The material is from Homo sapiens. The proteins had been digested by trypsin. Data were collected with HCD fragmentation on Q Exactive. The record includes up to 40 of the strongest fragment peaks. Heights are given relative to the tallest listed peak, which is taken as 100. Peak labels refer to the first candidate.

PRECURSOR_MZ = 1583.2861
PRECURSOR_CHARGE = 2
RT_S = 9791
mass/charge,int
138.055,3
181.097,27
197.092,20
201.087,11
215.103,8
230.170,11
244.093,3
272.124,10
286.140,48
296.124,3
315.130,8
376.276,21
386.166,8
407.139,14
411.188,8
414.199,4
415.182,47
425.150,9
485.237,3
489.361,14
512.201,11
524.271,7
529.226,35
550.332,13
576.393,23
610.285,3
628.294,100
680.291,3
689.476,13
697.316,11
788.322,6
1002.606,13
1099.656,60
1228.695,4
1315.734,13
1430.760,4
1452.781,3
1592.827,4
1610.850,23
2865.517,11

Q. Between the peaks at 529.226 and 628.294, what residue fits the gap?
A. The difference is 99.068, which corresponds to valine (V), residue mass 99.068.

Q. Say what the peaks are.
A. 197.092 b2-H2O+, 201.087 internal AE, 215.103 b2+, 230.170 tag ion, 244.093 internal EN, 272.124 internal AAE, 286.140 b3+, 315.130 internal AEN, 376.276 y1+, 386.166 internal AAEN, 407.139 internal C(+57.02)YT-H2O, 411.188 internal SEPP, 414.199 internal AENV, 415.182 b4+, 425.150 internal C(+57.02)YT, 489.361 y2+, 512.201 b5-NH3+, 524.271 internal PPSEI, 529.226 b5+, 576.393 y3+, 610.285 b6-H2O+, 628.294 b6+, 689.476 y4+, 788.322 b7+, 1002.606 y7+, 1099.656 y8+, 1228.695 y9+, 1315.734 y10+, 1430.760 y11+, 1610.850 y13-CH4SO+

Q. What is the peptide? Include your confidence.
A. (+42.01)-TAAENVC(+57.02)YTLINVPM(+15.99)DSEPPSEISLK(+229.16) [99%]